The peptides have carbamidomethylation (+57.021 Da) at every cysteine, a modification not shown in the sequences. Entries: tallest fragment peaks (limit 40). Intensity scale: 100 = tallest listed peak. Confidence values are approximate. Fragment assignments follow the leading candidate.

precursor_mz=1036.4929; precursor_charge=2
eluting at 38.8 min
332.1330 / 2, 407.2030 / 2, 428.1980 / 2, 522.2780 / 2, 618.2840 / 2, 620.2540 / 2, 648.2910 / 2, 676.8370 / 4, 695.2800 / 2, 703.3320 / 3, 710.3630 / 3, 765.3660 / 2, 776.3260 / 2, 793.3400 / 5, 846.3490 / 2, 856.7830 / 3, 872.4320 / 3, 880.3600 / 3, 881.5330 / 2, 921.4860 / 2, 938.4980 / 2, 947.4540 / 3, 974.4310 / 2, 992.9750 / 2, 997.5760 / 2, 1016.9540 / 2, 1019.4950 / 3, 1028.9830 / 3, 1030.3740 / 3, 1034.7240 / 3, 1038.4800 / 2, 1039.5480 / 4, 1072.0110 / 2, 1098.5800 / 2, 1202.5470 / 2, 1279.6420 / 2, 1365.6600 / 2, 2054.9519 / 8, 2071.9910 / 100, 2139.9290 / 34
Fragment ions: 2071.9910 is parent, 793.3400 is b8, 710.3630 is y6, 1279.6420 is y12, 776.3260 is b8-NH3, 522.2780 is y4
Top hit: GNASQTSFSPTGVQTSLMMK (prob. 60%); else another sequence or form (prob. 40%)
Measured neutral mass: 2070.971 Da

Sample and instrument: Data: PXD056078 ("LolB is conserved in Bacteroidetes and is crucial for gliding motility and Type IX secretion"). Sample organism: Flavobacterium johnsoniae. Cleaved with trypsin. Instrument: timsTOF Pro.